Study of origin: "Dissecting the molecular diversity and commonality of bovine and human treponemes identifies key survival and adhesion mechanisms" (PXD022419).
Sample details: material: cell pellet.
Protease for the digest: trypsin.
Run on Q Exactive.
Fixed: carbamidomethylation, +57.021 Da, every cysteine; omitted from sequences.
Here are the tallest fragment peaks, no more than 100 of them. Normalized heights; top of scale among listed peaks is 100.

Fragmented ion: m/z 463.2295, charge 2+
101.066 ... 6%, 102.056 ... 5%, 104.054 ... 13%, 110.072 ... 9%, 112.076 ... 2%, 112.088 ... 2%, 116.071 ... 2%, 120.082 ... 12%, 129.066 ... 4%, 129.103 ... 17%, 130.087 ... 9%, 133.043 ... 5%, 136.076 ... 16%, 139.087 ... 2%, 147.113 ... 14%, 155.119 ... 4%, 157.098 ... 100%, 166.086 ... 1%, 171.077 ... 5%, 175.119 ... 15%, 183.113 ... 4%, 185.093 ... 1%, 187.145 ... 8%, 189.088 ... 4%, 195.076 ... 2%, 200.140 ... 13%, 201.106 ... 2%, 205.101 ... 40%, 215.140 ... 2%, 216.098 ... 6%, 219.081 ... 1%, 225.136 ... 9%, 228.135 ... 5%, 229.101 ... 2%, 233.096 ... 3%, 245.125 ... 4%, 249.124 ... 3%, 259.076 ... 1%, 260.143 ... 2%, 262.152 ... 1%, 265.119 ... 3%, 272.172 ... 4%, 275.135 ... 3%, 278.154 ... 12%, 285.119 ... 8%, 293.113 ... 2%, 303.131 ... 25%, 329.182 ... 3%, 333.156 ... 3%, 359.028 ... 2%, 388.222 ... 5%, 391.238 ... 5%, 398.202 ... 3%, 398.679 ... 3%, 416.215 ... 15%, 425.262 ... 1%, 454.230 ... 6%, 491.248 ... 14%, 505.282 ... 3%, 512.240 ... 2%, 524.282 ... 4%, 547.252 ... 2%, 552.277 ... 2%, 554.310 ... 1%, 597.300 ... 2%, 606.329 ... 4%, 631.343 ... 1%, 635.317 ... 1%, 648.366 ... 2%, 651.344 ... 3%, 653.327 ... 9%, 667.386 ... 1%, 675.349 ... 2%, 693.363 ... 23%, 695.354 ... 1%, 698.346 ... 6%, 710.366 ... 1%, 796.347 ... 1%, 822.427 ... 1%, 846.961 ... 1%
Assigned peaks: imm M (104.054); y1-H2O (129.103); y1-NH3 (130.087); y1 (147.113); a2 (205.101); b2 (233.096); y2-H2O (260.143); y2 (278.154); int. STN-H2O (285.119); int. STN (303.131); int. TNL (329.182); y3 (391.238); int. STNL (416.215); y4 (505.282); y5 (606.329); y6-H2O (675.349); y6 (693.363)
Leading candidate: TMSTNLMK
Chance of being right: 99%
Monoisotopic mass: 924.4409 Da
Mass error: +3.9 ppm
Bond coverage: 6 of 7
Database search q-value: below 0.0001